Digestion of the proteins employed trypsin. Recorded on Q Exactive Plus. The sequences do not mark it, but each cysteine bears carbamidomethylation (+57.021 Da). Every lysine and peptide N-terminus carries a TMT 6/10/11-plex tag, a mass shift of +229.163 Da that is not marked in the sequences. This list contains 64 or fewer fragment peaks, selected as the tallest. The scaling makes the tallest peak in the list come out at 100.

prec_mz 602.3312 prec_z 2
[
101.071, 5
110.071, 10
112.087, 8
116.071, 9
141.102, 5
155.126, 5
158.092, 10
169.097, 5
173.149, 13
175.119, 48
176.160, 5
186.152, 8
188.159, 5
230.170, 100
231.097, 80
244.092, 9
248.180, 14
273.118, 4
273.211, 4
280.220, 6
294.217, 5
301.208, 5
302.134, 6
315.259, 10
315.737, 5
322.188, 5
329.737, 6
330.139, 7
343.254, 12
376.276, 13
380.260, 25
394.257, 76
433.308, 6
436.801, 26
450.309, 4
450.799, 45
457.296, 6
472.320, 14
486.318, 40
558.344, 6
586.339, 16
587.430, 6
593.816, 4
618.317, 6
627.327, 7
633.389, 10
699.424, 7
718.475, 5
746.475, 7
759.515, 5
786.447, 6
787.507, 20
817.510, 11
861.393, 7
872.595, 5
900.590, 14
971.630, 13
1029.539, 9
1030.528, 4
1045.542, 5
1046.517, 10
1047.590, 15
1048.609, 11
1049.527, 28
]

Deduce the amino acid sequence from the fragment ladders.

The precursor at m/z 602.3312, charge 2+, has a neutral mass of 1202.648 Da.

Here is the b series, read from the N-terminus and starting from a proton (1.007):
b1 343.254: +342.247 = L/I with the terminal +229.16
b2 457.296: +114.042 = N
b3 586.339: +129.043 = E
b4 699.424: +113.085 = L/I
b5 786.447: +87.023 = S
b? 1029.539: +243.092 = possibly D + Q, or E + N, or G + W
MH+ less water exceeds the last b ion by 156.11, corresponding to R

So far the sequence reads LNELS{243.092}R, with masses in place of the unread parts. Leu and Ile weigh the same, so both are written L.

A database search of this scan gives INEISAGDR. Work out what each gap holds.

AGD weighs 243.086, for the gap of 243.092.
The whole peptide comes to 1202.646 Da, against 1202.648 measured.

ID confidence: confident
Marked peaks:
imm(R-NH3)	112.087
y1-NH3	158.092
y1	175.119
tag ion	230.170
y2-NH3	273.118
a1	315.259
y3-NH3	330.139
b1	343.254
b2	457.296
a3	558.344
b3	586.339
precursor-NH3 2+	593.816
y6	618.317
b4	699.424
b5	786.447
b8	1029.539